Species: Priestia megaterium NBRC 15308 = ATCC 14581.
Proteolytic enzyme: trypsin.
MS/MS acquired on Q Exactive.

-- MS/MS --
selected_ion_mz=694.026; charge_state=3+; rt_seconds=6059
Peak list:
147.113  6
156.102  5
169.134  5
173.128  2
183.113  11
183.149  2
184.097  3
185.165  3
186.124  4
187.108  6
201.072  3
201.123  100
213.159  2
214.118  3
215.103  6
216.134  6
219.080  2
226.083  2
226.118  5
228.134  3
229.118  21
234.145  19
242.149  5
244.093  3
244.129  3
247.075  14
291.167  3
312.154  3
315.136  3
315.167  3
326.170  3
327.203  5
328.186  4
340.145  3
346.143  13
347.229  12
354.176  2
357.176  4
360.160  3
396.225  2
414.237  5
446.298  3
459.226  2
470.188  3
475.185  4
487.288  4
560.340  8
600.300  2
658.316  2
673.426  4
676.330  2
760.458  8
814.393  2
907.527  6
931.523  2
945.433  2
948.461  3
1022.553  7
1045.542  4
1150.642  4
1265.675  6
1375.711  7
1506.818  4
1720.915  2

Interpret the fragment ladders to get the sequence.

The precursor, m/z 694.026 with charge state 3+, has neutral mass 2079.056 Da.

y series, reading in from the C-terminus, initial value water plus a proton (19.018):
y1 147.113: +128.095 = K
y2 234.145: +87.032 = S
y3 347.229: +113.084 = L/I
y4 446.298: +99.069 = V
y5 560.340: +114.042 = N
y6 673.426: +113.086 = L/I
y7 760.458: +87.032 = S
y8 907.527: +147.069 = F
y9 1022.553: +115.026 = D
y10 1150.642: +128.089 = K
y11 1265.675: +115.033 = D
y13 1506.818: +241.143 = a gap consistent with L/I + Q
y15 1720.915: +214.097 = a gap consistent with D + V
What is left from the last y ion to MH+: 359.15 = residues not identified by this step

b ladder (N-terminus first), start = proton (1.007):
b2 229.118: +228.111 = a gap consistent with D + L/I, or E + V, or M + P
b3 360.160: +131.042 = M
b4 475.185: +115.025 = D

Joining the ladders at b 475.185 and y 1506.818: 99.07 = V

These steps get as far as [228.111]MDV[241.143]DKDFSLNVLSK, leaving the gaps open. L = Leu or Ile.

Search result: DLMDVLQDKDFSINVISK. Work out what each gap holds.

DL weighs 228.111, for the gap of 228.111.
LQ weighs 241.143, for the gap of 241.143.
Total: 2079.056 Da calculated, 2079.056 Da from the precursor.

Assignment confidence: firm
Annotation: y1+ = 147.113 | y2+ = 234.145 | y3+ = 347.229 | y4+ = 446.298 | y5+ = 560.340 | y6+ = 673.426 | y7+ = 760.458 | y8+ = 907.527 | y9+ = 1022.553 | y10+ = 1150.642 | y11+ = 1265.675 | y13+ = 1506.818 | y15+ = 1720.915 | b2+ = 229.118 | b3+ = 360.160 | b4+ = 475.185 | y2-H2O+ = 216.134 | y12-H2O+ = 1375.711 | a2+ = 201.123 | int. VL-CO = 185.165 | int. NV-CO = 186.124 | int. DV-CO = 187.108 | int. VL = 213.159 | int. NV = 214.118 | int. DV = 215.103 | int. MD-CO = 219.080 | int. IN = 228.134 | int. LQ = 242.149 | int. QD = 244.093 | int. DK = 244.129 | int. MD = 247.075 | int. SIN = 315.167 | int. INV = 327.203 | int. DVL = 328.186 | int. MDV = 346.143 | int. LQD = 357.176 | int. SINV = 414.237 | int. LMDV = 459.226